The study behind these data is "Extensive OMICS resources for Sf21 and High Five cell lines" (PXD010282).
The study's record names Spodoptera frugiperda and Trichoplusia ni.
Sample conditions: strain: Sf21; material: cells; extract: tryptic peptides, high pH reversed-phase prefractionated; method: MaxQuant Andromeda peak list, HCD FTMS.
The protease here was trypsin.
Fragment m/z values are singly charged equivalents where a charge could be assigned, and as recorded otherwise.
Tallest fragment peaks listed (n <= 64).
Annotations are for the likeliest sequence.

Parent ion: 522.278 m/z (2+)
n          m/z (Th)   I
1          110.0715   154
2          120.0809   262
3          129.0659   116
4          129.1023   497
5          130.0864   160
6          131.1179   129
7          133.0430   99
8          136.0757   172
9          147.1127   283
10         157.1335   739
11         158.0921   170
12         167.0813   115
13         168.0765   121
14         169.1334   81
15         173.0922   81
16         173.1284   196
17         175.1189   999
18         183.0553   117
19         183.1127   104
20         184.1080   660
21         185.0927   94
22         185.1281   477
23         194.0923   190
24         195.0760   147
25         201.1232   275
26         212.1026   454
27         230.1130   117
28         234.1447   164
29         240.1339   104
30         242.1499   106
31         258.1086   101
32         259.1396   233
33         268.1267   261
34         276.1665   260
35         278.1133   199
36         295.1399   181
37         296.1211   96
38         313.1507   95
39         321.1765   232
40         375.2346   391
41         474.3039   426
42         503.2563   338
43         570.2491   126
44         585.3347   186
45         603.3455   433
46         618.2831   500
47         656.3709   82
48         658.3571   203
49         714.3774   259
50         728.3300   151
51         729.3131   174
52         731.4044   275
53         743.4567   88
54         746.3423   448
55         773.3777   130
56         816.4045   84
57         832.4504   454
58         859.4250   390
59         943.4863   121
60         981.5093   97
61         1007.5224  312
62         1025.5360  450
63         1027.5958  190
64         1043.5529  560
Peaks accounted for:
  175.1189 y1+
  503.2563 y4+
  618.2831 y5+
  746.3423 y6+
  859.4250 y7+
  185.1281 b2+
  158.0921 y1-NH3+
  728.3300 y6-H2O+
  729.3131 y6-NH3+
  157.1335 a2+
  1043.5529 precursor+
Leading candidate: ALLQDAQER (99%)
Modifications: none
Formula: C43H74N14O16
Order not shown by the fragments: A1-L2, A6-E8